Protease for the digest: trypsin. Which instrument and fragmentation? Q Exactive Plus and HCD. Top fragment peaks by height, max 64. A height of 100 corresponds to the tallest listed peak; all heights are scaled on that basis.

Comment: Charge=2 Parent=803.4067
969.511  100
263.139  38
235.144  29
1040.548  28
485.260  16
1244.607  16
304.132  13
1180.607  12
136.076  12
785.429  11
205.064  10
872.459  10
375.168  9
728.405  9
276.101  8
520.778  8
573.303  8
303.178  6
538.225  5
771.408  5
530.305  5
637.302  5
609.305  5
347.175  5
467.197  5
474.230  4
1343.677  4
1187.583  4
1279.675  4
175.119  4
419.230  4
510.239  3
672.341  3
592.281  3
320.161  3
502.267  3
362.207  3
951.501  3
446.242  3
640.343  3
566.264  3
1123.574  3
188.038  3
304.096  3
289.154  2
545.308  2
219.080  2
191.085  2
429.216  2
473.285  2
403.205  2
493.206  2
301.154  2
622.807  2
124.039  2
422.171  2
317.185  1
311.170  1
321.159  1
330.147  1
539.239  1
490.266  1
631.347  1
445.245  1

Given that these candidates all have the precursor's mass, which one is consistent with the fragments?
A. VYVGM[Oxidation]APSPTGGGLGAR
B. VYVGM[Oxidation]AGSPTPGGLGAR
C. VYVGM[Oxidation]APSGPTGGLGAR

Best fit: C

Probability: 99%
Annotated peaks:
136.076: imm Y
175.119: y1
191.085: internal M[Oxidation]A-CO
205.064: internal GM[Oxidation]
219.080: internal M[Oxidation]A
235.144: a2
263.139: b2
276.101: internal GM[Oxidation]A
303.178: y3
304.132: internal VGM[Oxidation]
320.161: internal YVG
362.207: b3
375.168: internal VGM[Oxidation]A
419.230: b4
467.197: internal YVGM[Oxidation]
473.285: y5
485.260: y11^2+
502.267: b5-CH4SO
520.778: y12^2+
530.305: y6
566.264: b5
573.303: b6-CH4SO
609.305: a6
622.807: y14^2+
631.347: y7
637.302: b6
640.343: y15-CH4SO^2+
672.341: y15^2+
728.405: y8
771.408: p-CH4SO^2+
785.429: y9
872.459: y10
951.501: y11-H2O
969.511: y11
1040.548: y12
1180.607: y14-CH4SO
1187.583: y13
1244.607: y14
1279.675: y15-CH4SO
1343.677: y15